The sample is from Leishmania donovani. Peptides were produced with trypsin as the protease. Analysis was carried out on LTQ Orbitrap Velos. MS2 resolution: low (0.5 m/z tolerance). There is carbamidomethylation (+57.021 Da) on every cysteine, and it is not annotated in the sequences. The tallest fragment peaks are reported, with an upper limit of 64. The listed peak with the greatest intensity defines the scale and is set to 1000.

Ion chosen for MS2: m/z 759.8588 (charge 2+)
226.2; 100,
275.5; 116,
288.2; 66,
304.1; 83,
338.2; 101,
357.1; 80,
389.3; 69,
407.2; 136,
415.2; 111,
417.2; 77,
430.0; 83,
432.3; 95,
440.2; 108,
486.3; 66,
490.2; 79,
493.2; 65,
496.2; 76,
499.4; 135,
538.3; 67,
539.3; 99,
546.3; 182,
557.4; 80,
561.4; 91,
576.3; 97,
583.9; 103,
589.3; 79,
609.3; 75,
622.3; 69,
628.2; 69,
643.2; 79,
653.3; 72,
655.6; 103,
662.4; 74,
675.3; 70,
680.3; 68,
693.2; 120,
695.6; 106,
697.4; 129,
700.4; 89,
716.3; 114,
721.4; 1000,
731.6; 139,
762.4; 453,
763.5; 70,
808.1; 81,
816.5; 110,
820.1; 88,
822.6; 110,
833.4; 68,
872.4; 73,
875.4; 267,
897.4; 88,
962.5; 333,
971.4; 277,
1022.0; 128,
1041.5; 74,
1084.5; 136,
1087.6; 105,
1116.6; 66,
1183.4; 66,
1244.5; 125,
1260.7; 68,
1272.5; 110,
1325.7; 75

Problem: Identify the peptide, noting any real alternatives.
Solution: EDSPQSISEELER (confident)

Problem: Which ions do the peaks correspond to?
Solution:
- 762.4: y6
- 962.5: y8
- 875.4: y7
- 546.3: y4
- 1084.5: b10-H2O
- 695.6: y12++
- 539.3: b5-H2O
- 304.1: y2 or a3
- 557.4: b5
- 417.2: y3
- 763.5: y6 isotope
- 675.3: y5

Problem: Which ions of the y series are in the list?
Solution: y3, y4, y5, y6, y7, y8 and y12.

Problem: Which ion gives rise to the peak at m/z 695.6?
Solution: What appears at m/z 695.6 is y12++, namely the last 12 residues (DSPQSISEELER), charge 2+.